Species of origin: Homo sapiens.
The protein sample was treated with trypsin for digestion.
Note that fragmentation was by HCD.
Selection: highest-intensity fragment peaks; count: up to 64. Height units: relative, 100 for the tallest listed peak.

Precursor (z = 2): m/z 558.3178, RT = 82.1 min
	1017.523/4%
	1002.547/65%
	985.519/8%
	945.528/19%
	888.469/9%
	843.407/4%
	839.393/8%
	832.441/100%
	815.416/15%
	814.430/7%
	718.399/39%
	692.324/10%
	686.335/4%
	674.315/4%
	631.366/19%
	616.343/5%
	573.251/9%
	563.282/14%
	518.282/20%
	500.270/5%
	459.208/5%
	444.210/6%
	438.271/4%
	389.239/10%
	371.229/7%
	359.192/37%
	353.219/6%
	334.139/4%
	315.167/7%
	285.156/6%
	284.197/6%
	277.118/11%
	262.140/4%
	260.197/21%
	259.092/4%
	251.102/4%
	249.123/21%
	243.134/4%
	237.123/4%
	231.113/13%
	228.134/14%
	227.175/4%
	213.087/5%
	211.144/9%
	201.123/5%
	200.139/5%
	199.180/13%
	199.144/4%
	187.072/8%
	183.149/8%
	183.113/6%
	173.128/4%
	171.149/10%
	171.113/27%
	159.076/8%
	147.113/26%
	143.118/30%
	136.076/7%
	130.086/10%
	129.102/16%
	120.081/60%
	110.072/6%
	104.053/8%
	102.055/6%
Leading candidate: LGINSLQ[+0.9840]ELK
Confidence: 99%
Not ruled out: nothing close
Calculated mass: 1114.6234 Da
Mass error: -2.1 ppm
Share of listed intensity explained: 61%
Source protein: Tumor protein D52 (TPD52, P55327)
Stretches of unproven order: none
Annotated peaks:
	1017.523/4% (?)
	1002.547/65% (y9)
	985.519/8% (y9-NH3)
	945.528/19% (y8)
	888.469/9% (?)
	843.407/4% (?)
	839.393/8% (?)
	832.441/100% (y7)
	815.416/15% (y7-NH3)
	814.430/7% (y7-H2O)
	718.399/39% (y6)
	692.324/10% (?)
	686.335/4% (?)
	674.315/4% (?)
	631.366/19% (y5)
	616.343/5% (?)
	573.251/9% (?)
	563.282/14% (?)
	518.282/20% (y4)
	500.270/5% (y4-H2O)
	459.208/5% (int(SLQ[+0.9840]E))
	444.210/6% (int(NSLQ[+0.9840]))
	438.271/4% (?)
	389.239/10% (y3)
	371.229/7% (y3-H2O)
	359.192/37% (?)
	353.219/6% (?)
	334.139/4% (?)
	315.167/7% (int(INS))
	285.156/6% (int(GIN))
	284.197/6% (b3)
	277.118/11% (?)
	262.140/4% (?)
	260.197/21% (y2)
	259.092/4% (int(Q[+0.9840]E))
	251.102/4% (?)
	249.123/21% (?)
	243.134/4% (int(LQ[+0.9840]))
	237.123/4% (?)
	231.113/13% (?)
	228.134/14% (int(IN))
	227.175/4% (?)
	213.087/5% (?)
	211.144/9% (?)
	201.123/5% (int(SL))
	200.139/5% (int(IN-CO))
	199.180/13% (?)
	199.144/4% (?)
	187.072/8% (?)
	183.149/8% (?)
	183.113/6% (int(SL-H2O))
	173.128/4% (int(SL-CO))
	171.149/10% (?)
	171.113/27% (b2)
	159.076/8% (?)
	147.113/26% (y1)
	143.118/30% (a2)
	136.076/7% (?)
	130.086/10% (y1-NH3)
	129.102/16% (y1-H2O)
	120.081/60% (?)
	110.072/6% (?)
	104.053/8% (?)
	102.055/6% (Imm-E)